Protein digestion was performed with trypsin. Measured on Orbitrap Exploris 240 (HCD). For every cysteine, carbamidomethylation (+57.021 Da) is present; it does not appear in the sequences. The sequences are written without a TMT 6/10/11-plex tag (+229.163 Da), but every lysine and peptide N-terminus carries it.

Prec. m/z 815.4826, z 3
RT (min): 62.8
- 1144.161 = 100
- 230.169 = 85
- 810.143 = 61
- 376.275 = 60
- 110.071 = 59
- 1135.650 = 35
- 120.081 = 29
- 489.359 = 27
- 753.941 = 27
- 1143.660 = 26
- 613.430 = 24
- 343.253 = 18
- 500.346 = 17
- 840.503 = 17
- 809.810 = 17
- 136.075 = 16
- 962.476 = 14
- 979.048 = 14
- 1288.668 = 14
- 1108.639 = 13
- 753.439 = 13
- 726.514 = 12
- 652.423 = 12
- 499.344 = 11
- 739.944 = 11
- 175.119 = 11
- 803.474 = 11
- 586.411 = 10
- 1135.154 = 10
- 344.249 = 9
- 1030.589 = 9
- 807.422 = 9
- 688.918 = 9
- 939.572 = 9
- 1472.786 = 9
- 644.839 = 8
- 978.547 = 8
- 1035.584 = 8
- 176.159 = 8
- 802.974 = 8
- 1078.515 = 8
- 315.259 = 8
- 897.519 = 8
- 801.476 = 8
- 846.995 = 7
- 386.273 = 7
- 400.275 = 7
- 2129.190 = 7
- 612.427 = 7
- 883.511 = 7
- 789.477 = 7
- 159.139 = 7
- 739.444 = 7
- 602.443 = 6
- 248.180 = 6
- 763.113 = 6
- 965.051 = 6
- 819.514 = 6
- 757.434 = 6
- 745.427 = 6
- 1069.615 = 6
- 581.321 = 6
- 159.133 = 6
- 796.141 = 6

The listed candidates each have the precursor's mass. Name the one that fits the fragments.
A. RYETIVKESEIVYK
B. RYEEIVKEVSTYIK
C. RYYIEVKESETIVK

Best fit: B

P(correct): 0.99
Annotation:
- 136.075: imm Y
- 230.169: cleaved tag
- 376.275: y1
- 386.273: b1
- 489.359: y2
- 652.423: y3
- 688.918: b7(2+)
- 753.439: b8(2+)
- 802.974: b9(2+)
- 803.474: b9(2+) M+1
- 807.422: b4
- 809.810: parent-17(3+)
- 819.514: y10(2+)
- 840.503: y5
- 939.572: y6
- 978.547: b12(2+)
- 979.048: b12(2+) M+1